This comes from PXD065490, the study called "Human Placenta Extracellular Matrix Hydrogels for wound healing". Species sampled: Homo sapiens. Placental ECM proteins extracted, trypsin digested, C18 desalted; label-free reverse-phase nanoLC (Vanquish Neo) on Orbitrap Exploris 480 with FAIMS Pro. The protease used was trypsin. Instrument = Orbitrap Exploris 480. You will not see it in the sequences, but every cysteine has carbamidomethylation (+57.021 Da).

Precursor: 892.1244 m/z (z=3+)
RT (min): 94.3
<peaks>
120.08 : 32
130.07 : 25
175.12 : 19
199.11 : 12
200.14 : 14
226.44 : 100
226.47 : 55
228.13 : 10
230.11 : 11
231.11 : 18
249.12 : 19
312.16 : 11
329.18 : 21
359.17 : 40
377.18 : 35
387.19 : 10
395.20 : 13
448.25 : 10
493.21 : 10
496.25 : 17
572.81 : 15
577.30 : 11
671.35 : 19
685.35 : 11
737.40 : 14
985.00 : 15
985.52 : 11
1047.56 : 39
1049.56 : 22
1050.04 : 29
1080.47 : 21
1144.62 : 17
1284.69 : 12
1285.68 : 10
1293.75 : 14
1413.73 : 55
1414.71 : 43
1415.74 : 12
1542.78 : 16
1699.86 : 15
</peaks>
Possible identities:
1. FTQVTPTSLSAQWT[Dehydrated]PPNVQLTGYR | 0.35
Peak assignments: 120.08: immonium F | 175.12: y1 | 199.11: internal-TP | 200.14: internal-QV-CO | 228.13: internal-QV | 230.11: internal-TQ | 231.11: b2-H2O | 249.12: b2 | 329.18: internal-TQV | 359.17: b3-H2O | 377.18: b3 | 387.19: internal-TPTS | 395.20: y3 | 496.25: y4 | 572.81: y10²⁺ | 577.30: b5 | 737.40: y6 | 1047.56: y9 | 1049.56: y19²⁺ | 1144.62: y10 | 1413.73: y12 | 1699.86: y15